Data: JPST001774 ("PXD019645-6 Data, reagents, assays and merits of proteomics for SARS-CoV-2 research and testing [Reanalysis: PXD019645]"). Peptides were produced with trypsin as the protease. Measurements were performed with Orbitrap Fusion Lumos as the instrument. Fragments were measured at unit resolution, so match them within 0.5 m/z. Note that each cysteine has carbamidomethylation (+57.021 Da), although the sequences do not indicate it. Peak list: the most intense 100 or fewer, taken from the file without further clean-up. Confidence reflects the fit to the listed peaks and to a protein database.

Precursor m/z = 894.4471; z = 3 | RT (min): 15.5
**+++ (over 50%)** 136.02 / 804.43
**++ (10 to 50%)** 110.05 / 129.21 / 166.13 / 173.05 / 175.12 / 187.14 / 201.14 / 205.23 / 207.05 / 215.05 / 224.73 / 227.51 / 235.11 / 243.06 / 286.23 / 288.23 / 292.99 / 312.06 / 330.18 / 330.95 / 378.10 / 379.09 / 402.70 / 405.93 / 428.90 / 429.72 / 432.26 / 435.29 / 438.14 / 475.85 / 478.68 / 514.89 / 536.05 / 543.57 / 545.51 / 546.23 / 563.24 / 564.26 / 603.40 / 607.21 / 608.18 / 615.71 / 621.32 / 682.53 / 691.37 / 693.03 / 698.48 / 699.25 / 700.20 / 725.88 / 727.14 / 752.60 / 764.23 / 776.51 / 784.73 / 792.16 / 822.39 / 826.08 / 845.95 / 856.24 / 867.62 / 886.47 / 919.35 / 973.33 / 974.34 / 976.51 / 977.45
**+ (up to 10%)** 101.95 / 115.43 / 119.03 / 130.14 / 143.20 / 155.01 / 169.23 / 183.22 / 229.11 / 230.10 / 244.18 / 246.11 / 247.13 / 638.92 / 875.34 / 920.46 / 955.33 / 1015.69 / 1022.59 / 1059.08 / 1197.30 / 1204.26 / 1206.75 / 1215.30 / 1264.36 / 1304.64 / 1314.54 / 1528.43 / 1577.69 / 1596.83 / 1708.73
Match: EAEPHYM[+15.9949]VLEYVDLGDLKQFLR (firm)
Mods: oxidation on M7
Elemental formula: C122H185N29O37S
Share of listed intensity explained: 39%
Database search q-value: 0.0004
Stretches of unproven order: E1-A2, H5-M7, L9-E10, Y11-D13, G15-D16
Identified fragments: {"101.95": "a1", "110.05": "Imm-H", "136.02": "Imm-Y", "173.05": "a2", "175.12": "y1", "183.22": "b2-H2O", "201.14": "b2", "288.23": "y2", "312.06": "b3-H2O", "330.18": "b3", "435.29": "y3", "438.14": "b7^2", "545.51": "y9^2", "546.23": "b5-H2O or y4-NH3", "563.24": "y4", "608.18": "b10^2", "691.37": "y5", "752.60": "y18^3", "804.43": "y6", "856.24": "b7-H2O", "955.33": "b8-H2O", "973.33": "b8", "976.51": "y8"}